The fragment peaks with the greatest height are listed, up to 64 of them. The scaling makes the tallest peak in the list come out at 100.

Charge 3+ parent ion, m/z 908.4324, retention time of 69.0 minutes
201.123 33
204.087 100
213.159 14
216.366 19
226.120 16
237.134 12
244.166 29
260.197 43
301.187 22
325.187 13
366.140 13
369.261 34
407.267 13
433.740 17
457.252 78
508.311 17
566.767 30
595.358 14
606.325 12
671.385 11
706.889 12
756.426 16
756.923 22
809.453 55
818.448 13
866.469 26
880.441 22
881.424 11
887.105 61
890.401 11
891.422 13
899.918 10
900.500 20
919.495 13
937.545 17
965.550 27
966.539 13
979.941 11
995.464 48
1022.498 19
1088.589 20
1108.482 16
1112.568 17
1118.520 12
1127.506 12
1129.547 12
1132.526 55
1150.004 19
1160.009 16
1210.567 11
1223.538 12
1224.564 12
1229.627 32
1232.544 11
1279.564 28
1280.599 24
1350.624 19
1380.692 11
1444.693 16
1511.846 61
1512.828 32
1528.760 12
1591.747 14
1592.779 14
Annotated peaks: 260.20 y2 | 407.27 y3 | 508.31 y4 | 880.44 y7 | 995.46 y8 | 1132.53 y9 | 566.77 y9 2+ | 1350.62 y11 | 213.16 b2 | 369.26 b3 | 595.36 b5 | 866.47 b7 | 433.74 b7 2+ | 965.55 b8 | 1112.57 b9 | 1444.69 b12 | 1591.75 b13 | 1108.48 b18 2+ | 1232.54 b20 2+ | 1380.69 b12-CH4SO | 1150.00 b19-H2O 2+ | 1223.54 b20-H2O 2+ | 1280.60 b21-NH3 2+ | 937.55 a8
Hits:
1) LVRPEVD(cam)VM(ox)C(cam)TAFHDNEETFLK (confidence 70%)
Neutral mass: 2722.275 Da

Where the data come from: Biological source: Homo sapiens. Sample details: material: wound fluid; clinical group: fingertip amputation wound; treatment: silicone finger cap. The sample was digested using trypsin. Analysis was carried out on Q Exactive HF.